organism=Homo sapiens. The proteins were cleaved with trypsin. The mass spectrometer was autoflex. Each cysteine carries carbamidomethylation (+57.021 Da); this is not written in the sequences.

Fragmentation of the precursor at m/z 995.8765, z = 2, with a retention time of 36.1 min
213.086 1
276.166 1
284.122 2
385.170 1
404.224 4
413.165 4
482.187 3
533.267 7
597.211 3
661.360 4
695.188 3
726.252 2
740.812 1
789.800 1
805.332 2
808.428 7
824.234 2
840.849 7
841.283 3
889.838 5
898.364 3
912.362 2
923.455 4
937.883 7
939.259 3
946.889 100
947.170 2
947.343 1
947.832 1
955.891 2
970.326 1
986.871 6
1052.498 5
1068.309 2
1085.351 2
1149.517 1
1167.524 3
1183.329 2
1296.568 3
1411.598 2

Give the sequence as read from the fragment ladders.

The precursor's neutral mass is 1989.738 Da, given m/z 995.8765 and charge 2+.

y series read C-terminus first; origin at water plus a proton (19.018):
y2 276.166: +257.148 = a mass that would fit E + K, or R + T
y3 404.224: +128.058 = Q
y4 533.267: +129.043 = E
y5 661.360: +128.093 = K
y6 808.428: +147.068 = F
y7 923.455: +115.027 = D
y8 1052.498: +129.043 = E
y9 1167.524: +115.026 = D
y10 1296.568: +129.044 = E
y11 1411.598: +115.030 = D
Spacing between the final y ion and MH+: 579.15 = residues left unassigned

b ions, from the N-terminus, starting at a proton (1.007):
b2 213.086: +212.079 = a mass that would fit D + P
b3 284.122: +71.036 = A
b4 413.165: +129.043 = E
b(n) 695.188: +282.023 = residues left unassigned
b(n) 824.234: +129.046 = E
b(n) 939.259: +115.025 = D
b(n) 1068.309: +129.050 = E
b(n) 1183.329: +115.020 = D

Across the two ladders, b 413.165 to the complement of y 1411.598: 166.99 = S(+79.97)

From these steps alone: <gap 212.079>AES(+79.97)DEDEDFKEQ<gap 257.148>.

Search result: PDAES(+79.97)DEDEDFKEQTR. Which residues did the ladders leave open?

The gap of 212.079 is PD, calculated 212.080.
The gap of 257.148 is TR, calculated 257.149.
Peptide mass: 1989.748 Da (calculated).

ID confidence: 99%
Peak identities: b2 (213.086), y2 (276.166), b3 (284.122), a4 (385.170), y3 (404.224), b4 (413.165), b5-98 (482.187), y4 (533.267), b6-98 (597.211), y5 (661.360), b6 (695.188), b7-98 (726.252), y12-98^2 (740.812), y12^2 (789.800), y13-98^2 (805.332), y6 (808.428), b7 (824.234), y14-98^2 (840.849), b8-98 (841.283), y14^2 (889.838), y15-98^2 (898.364), y7 (923.455), b8 (939.259), precursor-98^2 (946.889), y15^2 (947.343), b9-98 (970.326), precursor-18^2 (986.871), y8 (1052.498), b9 (1068.309), b10-98 (1085.351), y9-18 (1149.517), y9 (1167.524), b10 (1183.329), y10 (1296.568), y11 (1411.598)